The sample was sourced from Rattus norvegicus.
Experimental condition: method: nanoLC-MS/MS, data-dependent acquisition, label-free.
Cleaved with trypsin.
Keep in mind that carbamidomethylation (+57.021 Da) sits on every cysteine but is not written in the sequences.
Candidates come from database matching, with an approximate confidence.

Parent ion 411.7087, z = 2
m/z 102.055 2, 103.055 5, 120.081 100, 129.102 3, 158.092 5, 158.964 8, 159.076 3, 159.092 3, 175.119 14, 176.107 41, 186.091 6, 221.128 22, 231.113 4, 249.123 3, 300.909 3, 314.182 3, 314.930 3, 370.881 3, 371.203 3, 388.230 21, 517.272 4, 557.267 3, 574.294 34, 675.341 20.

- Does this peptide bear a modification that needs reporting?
  Yep: deamidation on Q4.

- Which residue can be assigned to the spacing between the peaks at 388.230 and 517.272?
  A difference of 129.042 is observed; it matches glutamine (Q) with deamidation, residue mass 129.043.

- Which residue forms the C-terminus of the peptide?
  The residue is arginine (R).

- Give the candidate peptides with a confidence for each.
  FTGQ(deam)GGVR 99%

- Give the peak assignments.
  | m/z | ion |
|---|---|
| 120.081 | Imm-F |
| 158.092 | y1-NH3+ |
| 159.076 | int(TG) |
| 175.119 | y1+ |
| 221.128 | a2+ |
| 231.113 | b2-H2O+ |
| 249.123 | b2+ |
| 314.182 | y3-NH3+ |
| 371.203 | y4-NH3+ |
| 388.230 | y4+ |
| 517.272 | y5+ |
| 557.267 | y6-NH3+ |
| 574.294 | y6+ |
| 675.341 | y7+ |

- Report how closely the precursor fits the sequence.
  The m/z should be 411.7089 in theory, so the error is -0.4 ppm.

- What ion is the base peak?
  m/z 120.081 is labelled Imm-F, which refers to the immonium ion of phenylalanine.